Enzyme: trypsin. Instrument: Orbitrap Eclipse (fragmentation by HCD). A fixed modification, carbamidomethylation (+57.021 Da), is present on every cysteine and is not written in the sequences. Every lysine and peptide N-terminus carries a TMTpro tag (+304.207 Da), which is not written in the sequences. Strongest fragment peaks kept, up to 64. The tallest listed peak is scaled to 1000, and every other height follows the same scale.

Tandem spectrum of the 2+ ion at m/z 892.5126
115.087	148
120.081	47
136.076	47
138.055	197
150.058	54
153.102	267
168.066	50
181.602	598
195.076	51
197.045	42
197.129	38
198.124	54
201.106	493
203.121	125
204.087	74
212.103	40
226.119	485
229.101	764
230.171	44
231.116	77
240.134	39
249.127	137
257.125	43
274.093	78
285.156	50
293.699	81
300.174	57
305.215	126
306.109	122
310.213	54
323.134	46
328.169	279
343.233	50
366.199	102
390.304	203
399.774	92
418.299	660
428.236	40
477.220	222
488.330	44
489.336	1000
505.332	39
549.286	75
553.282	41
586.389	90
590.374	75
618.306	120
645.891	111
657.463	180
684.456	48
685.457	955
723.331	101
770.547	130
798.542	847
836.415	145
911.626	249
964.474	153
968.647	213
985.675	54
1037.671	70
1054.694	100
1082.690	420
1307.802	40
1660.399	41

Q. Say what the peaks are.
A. 150.058 [y1], 197.129 [int(PV)], 198.124 [int(PQ-CO)], 201.106 [int(PM-CO)], 212.103 [int(NP)], 226.119 [int(PQ)], 229.101 [int(PM)], 231.116 [y2-H2O], 249.127 [y2], 285.156 [int(LGN)], 305.215 [intact tag], 310.213 [int(PVL)], 328.169 [int(PMV)], 390.304 [a1], 418.299 [b1], 477.220 [y4], 489.336 [b2], 553.282 [int(PQPMV)], 586.389 [b3], 657.463 [a4], 685.457 [b4], 770.547 [a5], 798.542 [b5], 911.626 [b6], 968.647 [b7], 1054.694 [a8], 1082.690 [b8], 1307.802 [b10]

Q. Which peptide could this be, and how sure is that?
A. {"LAPVLLGNPQPMVM": "near certain"}

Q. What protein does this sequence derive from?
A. Anaphase-promoting complex subunit 1 (Anapc1, P53995), residues 1931 to 1944.